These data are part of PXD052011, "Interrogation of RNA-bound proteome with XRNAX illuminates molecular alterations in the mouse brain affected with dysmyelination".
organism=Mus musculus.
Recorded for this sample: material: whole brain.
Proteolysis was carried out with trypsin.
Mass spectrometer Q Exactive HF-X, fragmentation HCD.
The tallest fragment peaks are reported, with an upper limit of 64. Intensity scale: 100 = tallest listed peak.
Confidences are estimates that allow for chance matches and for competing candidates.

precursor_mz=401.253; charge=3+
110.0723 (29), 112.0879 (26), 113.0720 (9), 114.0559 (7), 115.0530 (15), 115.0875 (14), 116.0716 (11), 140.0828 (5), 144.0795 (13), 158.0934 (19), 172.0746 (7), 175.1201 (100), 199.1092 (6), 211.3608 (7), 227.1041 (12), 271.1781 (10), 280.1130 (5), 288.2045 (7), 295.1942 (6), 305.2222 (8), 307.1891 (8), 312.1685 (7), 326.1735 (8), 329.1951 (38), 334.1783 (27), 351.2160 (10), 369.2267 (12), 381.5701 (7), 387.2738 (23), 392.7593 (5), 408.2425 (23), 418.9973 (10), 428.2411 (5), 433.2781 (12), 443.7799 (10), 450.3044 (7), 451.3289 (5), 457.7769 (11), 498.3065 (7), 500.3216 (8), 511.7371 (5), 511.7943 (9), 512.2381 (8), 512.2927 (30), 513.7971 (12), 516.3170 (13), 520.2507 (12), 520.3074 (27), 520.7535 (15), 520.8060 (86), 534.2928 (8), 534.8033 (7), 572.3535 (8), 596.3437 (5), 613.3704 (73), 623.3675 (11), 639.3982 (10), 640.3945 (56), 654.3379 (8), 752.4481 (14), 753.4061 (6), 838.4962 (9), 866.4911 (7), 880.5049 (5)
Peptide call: (+304.21)-QRPEVLR
Chance of being right: 99%
PTMs: a TMTpro tag on the N-terminus
Chemical formula: C46[13C]7H93N15[15N]2O14
Intensity explained: 37%
Backbone bonds with an ion: 6 of 6
From protein: Bromodomain and WD repeat-containing protein 1 (Brwd1, Q921C3)
Organism: Mus musculus
Precursor neutral mass: 1200.737 Da
Order not shown by the fragments: none
Interpreted peaks: y1 at 175.1201 | y5 at 613.3704 | immonium R-NH3 at 112.0879 | b4 2+ at 408.2425 | y3 at 387.2738 | y1-NH3 at 158.0934 | y6-NH3 at 752.4481 | y4 at 516.3170 | b1 at 433.2781 | b5 2+ at 457.7769 | y2-NH3 at 271.1781 | int PEV at 326.1735 | y5 2+ at 307.1891 | b2-NH3 at 572.3535 | y2 at 288.2045 | y4-H2O at 498.3065 | b2 2+ at 295.1942 | y5-NH3 at 596.3437